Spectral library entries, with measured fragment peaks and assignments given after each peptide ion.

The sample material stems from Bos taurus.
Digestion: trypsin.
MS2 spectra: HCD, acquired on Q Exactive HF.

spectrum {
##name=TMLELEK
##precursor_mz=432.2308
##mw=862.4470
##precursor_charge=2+
157.097 (100.0)
631.366 (65.0) = y5+
205.100 (64.6) = a2+
389.239 (24.0) = y3+
243.134 (23.1) = int. LE
276.155 (15.6) = y2+
233.096 (15.2) = b2+
147.113 (14.8) = y1+
468.293 (14.2)
518.282 (14.1) = y4+
258.144 (13.4) = y2-H2O+
762.405 (11.6) = y6+
185.164 (10.2)
169.133 (9.1)
215.139 (8.9) = int. LE-CO
197.129 (7.7)
356.217 (7.3) = int. LEL
217.187 (7.1)
500.269 (6.6) = y4-H2O+
240.134 (6.3)
217.137 (6.1) = int. ML-CO
175.119 (4.8)
650.346 (4.7)
485.263 (4.7) = int. LELE
578.302 (4.2)
664.414 (3.9)
187.090 (3.4)
374.174 (3.3) = int. MLE
656.432 (3.2)
213.159 (3.2)
245.132 (3.1) = int. ML
372.176 (3.1) = int. ELE
304.132 (2.9)
217.161 (2.9)
185.092 (2.6)
234.145 (2.3)
275.170 (2.2)
579.314 (2.0)
141.102 (2.0)
247.143 (1.9)
143.118 (1.9)
457.266 (1.8)
166.087 (1.8)
310.211 (1.7)
219.149 (1.7)
260.196 (1.7)
173.128 (1.6)
613.356 (1.6) = y5-H2O+
370.196 (1.6)
490.241 (1.6)
587.392 (1.6)
503.284 (1.5)
559.380 (1.4)
215.085 (1.4) = b2-H2O+
201.125 (1.4)
354.167 (1.4) = int. ELE-H2O
182.194 (1.3)
347.229 (1.3)
327.202 (1.3)
362.028 (1.3)
386.203 (1.2)
460.311 (1.2)
171.112 (1.2)
257.163 (1.2)
}
Probability correct: 99%